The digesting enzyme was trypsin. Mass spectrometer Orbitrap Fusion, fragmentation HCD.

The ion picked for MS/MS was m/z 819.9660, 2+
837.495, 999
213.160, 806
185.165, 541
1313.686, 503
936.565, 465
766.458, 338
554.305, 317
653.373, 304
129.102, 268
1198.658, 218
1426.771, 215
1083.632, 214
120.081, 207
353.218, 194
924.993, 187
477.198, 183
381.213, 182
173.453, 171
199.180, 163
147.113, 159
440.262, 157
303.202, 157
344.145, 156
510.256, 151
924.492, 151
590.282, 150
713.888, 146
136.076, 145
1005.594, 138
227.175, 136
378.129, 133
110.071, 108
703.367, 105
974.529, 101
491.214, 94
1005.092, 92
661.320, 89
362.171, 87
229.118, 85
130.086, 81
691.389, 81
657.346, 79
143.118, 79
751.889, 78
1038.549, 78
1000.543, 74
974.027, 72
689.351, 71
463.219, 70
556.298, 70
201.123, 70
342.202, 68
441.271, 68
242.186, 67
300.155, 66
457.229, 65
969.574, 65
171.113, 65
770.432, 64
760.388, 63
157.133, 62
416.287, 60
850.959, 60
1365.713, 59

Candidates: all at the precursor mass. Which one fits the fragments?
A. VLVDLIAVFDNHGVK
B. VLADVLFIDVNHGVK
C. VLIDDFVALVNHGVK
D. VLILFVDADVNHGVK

C - VLIDDFVALVNHGVK.

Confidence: 0.99
Peak labels: 837.50 [y8], 213.16 [b2], 185.17 [a2], 1313.69 [y12], 936.57 [y9], 766.46 [y7], 554.31 [y5], 653.37 [y6], 129.10 [y1-H2O], 1198.66 [y11], 1426.77 [y13], 1083.63 [y10], 120.08 [imm F], 477.20 [int. DDFV], 199.18 [int. LI-CO], 147.11 [y1], 440.26 [y4], 303.20 [y3], 344.15 [int. IDD], 713.89 [y13^2], 227.18 [int. LI], 378.13 [int. DDF], 110.07 [imm H], 703.37 [b6], 491.21 [int. IDDF], 362.17 [int. DFV], 229.12 [int. ID], 130.09 [y1-NH3], 657.35 [y12^2], 143.12 [int. VA-CO], 556.30 [b5], 201.12 [int. ID-CO], 342.20 [int. LID], 441.27 [b4], 457.23 [int. LIDD], 171.11 [int. VA], 770.43 [y14^2]